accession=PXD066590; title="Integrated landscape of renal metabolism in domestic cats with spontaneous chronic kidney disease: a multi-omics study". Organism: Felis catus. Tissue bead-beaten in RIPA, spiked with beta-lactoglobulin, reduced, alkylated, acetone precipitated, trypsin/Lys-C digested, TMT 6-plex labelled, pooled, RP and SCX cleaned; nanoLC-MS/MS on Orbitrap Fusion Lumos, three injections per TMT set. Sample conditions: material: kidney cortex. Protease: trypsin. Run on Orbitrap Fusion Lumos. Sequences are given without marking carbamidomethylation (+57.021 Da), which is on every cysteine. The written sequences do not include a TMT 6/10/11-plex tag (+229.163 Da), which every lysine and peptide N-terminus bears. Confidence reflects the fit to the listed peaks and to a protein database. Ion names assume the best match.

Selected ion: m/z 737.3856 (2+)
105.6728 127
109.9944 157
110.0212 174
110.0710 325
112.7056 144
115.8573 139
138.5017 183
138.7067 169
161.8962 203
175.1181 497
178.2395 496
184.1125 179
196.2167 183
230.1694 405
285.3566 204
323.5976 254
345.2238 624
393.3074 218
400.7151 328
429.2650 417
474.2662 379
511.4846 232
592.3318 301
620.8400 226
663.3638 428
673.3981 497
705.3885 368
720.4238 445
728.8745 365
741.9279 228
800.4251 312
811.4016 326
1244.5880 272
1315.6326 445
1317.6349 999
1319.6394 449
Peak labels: imm(H) at 110.0710, y1 at 175.1181, whole tag at 230.1694, y3 at 345.2238, b6++ at 400.7151, b3 at 429.2650, y4 at 474.2662, b4 at 592.3318, b5 at 663.3638, prec-NH3++ at 728.8745, b6 at 800.4251, y7 at 811.4016
Call: GAAYAHAEEGIR
Confidence: 0.99
PTMs: only the fixed ones; Elemental formula: C61[13C]4H101N18[15N]O20; Calculated mass: 1472.7575 Da; Share of listed intensity explained: 40%; Bonds covered: 7 of 11; Protein match: 2-hydroxyacyl-CoA lyase (HACL1, A0ABI7ZXF7); Organism: Felis catus; Precursor neutral mass: 1472.757 Da